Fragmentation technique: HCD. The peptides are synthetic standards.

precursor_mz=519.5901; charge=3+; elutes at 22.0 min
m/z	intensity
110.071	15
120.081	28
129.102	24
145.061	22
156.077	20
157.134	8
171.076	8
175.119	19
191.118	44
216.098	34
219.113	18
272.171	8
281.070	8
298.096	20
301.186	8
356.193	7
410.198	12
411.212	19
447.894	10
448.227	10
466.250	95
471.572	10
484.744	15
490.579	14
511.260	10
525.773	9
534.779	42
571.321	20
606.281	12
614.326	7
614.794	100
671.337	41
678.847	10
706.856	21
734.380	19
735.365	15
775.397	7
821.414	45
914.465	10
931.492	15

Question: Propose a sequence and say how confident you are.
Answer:
- SGAIC[+57.0215]HPVFC[+57.0215]PRR (almost certain)

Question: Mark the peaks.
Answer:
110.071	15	immonium H
120.081	28	immonium F
129.102	24	unknown
145.061	22	b2
156.077	20	unknown
157.134	8	unknown
171.076	8	unknown
175.119	19	y1
191.118	44	unknown
216.098	34	b3
219.113	18	unknown
272.171	8	unknown
281.070	8	unknown
298.096	20	internal-C[+57.0215]H
301.186	8	unknown
356.193	7	unknown
410.198	12	unknown
411.212	19	unknown
447.894	10	y10+++
448.227	10	y10+++ isotope
466.250	95	y7++
471.572	10	y11+++
484.744	15	unknown
490.579	14	y12+++
511.260	10	unknown
525.773	9	unknown
534.779	42	y8++
571.321	20	unknown
606.281	12	y9-NH3++
614.326	7	unknown
614.794	100	y9++
671.337	41	y10++
678.847	10	unknown
706.856	21	y11++
734.380	19	unknown
735.365	15	y5
775.397	7	unknown
821.414	45	unknown
914.465	10	y7-NH3
931.492	15	y7